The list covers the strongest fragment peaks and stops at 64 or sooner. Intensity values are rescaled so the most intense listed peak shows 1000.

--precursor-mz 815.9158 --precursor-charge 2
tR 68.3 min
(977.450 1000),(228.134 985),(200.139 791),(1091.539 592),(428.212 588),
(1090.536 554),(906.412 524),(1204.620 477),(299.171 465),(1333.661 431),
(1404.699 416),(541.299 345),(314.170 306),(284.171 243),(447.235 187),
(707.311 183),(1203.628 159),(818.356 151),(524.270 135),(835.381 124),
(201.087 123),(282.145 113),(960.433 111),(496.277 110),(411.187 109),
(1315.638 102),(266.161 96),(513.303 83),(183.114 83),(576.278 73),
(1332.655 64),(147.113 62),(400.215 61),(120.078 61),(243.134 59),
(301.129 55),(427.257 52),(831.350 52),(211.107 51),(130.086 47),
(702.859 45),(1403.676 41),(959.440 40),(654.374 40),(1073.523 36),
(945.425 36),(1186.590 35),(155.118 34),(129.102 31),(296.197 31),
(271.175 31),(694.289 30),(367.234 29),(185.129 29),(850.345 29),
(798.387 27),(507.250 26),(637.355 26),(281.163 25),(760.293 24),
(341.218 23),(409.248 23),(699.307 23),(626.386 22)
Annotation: 147.11 (y1), 284.17 (y2), 447.24 (y3), 576.28 (y4), 707.31 (y5), 835.38 (y6), 906.41 (y7), 977.45 (y8), 1090.54 (y9), 1203.63 (y10), 1332.66 (y11), 1403.68 (y12), 228.13 (b2), 299.17 (b3), 428.21 (b4), 541.30 (b5), 654.37 (b6), 129.10 (y1-H2O), 130.09 (y1-NH3), 266.16 (y2-H2O), 818.36 (y6-NH3), 959.44 (y8-H2O), 960.43 (y8-NH3), 1073.52 (y9-NH3), 1186.59 (y10-NH3), 1315.64 (y11-NH3), 211.11 (b2-NH3), 281.16 (b3-H2O), 282.15 (b3-NH3), 411.19 (b4-NH3), 524.27 (b5-NH3), 637.36 (b6-NH3), 200.14 (a2), 271.18 (a3), 400.22 (a4), 513.30 (a5), 626.39 (a6), 185.13 (int LA), 201.09 (int AE), 243.13 (int EL), 301.13 (int YH), 314.17 (int LAE), 427.26 (int LAEL), 1091.54 (y9 M+1)
Leading candidate: NLAELIAAQMEYHK [99%]
Modifications: none
Molecular formula: C72H115N19O22S
Calculated monoisotopic mass: 1629.8185 Da
Precursor error: -0.9 ppm
Explained intensity: 82%
Bonds covered: 12 of 13
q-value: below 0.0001
Protein: BAR domain-containing protein (SMACR_12585, A0A8S9A0N5)
Protein positions: 275-288
Taxon: Sordaria macrospora

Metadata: The origin of the sample is Sordaria macrospora. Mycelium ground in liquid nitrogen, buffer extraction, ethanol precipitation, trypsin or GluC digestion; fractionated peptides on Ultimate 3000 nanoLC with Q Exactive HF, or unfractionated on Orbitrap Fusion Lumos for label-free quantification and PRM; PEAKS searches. Experimental condition: strain: R19027 (wild type); genotype: wild type; genome: PRJNA391581; material: mycelium; time: 7 days; medium: BMM liquid medium; method: trypsin digestion, pH 8. Protein cleavage by trypsin.